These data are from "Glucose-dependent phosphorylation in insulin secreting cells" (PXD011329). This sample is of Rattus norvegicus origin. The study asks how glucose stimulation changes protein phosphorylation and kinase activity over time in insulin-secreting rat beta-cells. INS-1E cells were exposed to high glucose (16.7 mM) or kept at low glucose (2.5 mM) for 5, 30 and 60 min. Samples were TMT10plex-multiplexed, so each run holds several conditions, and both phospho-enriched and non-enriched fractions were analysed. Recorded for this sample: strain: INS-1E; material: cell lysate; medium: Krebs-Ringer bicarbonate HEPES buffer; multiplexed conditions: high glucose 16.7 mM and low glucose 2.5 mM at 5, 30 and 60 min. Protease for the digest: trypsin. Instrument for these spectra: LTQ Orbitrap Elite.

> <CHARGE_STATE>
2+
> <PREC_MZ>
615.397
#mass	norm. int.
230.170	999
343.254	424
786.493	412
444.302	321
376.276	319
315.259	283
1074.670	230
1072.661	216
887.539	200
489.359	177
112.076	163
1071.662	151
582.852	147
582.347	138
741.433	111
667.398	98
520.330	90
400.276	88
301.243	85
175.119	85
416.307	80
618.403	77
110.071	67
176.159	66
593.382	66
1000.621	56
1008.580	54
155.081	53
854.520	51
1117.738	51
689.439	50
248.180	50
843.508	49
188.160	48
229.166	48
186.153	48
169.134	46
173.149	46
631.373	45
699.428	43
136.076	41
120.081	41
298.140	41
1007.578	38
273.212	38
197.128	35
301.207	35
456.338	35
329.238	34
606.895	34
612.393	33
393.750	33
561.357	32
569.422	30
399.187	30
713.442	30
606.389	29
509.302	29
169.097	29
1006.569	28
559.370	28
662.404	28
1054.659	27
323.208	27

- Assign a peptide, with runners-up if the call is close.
  (tmt)-LTPAELK(tmt), probability 99%

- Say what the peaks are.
  230.17 intact tag
298.14 int. PAE
315.26 a1
343.25 b1
376.28 y1
393.75 y5++
399.19 int. TPAE
416.31 a2
444.30 b2
489.36 y2
606.39 prec-H2O++
606.90 prec-H2O++ 13C
612.39 b4
618.40 y3
689.44 y4
713.44 a5
741.43 b5
786.49 y5
854.52 b6
887.54 y6

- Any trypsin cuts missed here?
  The peptide contains none.